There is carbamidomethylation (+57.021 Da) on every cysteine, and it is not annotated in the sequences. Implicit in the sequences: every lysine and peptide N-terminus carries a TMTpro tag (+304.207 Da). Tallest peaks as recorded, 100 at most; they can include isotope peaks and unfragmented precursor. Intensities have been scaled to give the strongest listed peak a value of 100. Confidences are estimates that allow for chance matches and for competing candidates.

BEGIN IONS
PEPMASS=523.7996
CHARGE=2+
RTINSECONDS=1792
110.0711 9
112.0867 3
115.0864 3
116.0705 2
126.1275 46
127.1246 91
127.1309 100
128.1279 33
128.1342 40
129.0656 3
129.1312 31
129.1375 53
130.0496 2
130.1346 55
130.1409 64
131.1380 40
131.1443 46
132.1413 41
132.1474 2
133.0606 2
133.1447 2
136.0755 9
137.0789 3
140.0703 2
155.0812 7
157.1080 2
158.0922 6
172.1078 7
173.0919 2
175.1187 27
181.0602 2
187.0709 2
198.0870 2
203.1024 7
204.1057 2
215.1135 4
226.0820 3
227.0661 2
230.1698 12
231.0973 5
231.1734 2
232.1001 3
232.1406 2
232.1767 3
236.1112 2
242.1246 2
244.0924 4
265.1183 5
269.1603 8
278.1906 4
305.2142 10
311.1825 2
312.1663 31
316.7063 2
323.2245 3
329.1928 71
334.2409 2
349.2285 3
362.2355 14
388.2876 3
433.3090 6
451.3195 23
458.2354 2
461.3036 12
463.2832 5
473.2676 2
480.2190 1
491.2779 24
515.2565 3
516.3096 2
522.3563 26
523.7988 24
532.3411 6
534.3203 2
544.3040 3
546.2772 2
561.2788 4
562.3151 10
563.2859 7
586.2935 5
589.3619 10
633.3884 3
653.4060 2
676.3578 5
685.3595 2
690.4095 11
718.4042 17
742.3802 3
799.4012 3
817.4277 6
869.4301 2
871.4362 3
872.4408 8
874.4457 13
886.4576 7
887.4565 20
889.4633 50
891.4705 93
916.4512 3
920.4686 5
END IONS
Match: GVAGEPGR
Posterior probability: 0.99
Formula: C38[13C]7H76N12[15N]2O14; Bond coverage: 7 of 7; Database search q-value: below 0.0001; Protein match: Collagen alpha-1(III) chain (Col3a1, P08121); Species: Mus musculus
Ion assignments:
y1 +R: 175.1187
y2 +G: 232.1406
y3 +P: 329.1928
y4 +E: 458.2354
y5 +G: 515.2565
y6 +A: 586.2935
y7 +V: 685.3595
b1 +G: 362.2355
b2 +V: 461.3036
b3 +A: 532.3411
b4 +G: 589.3619
b5 +E: 718.4042
y1-H2O: 157.1080
y1-NH3: 158.0922
y2-NH3: 215.1135
y3-H2O: 311.1825
y3-NH3: 312.1663
a1: 334.2409
a2: 433.3090
a5: 690.4095
p^2: 523.7988
Imm-R-NH3: 112.0867
intact tag: 305.2142
reporter ion: 126.1275
reporter ion: 127.1246
reporter ion: 127.1309
reporter ion: 128.1279
reporter ion: 128.1342
reporter ion: 129.1312
reporter ion: 129.1375
reporter ion: 130.1346
reporter ion: 130.1409
reporter ion: 131.1380
reporter ion: 131.1443
reporter ion: 132.1413
reporter ion: 132.1474
reporter ion: 133.1447

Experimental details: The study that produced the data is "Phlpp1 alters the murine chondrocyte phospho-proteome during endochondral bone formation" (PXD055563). Species: Mus musculus. Sample details: material: chondrocytes; extract: total protein (unenriched); fraction: 06. The enzyme used for digestion was trypsin. Run on Orbitrap Fusion Lumos.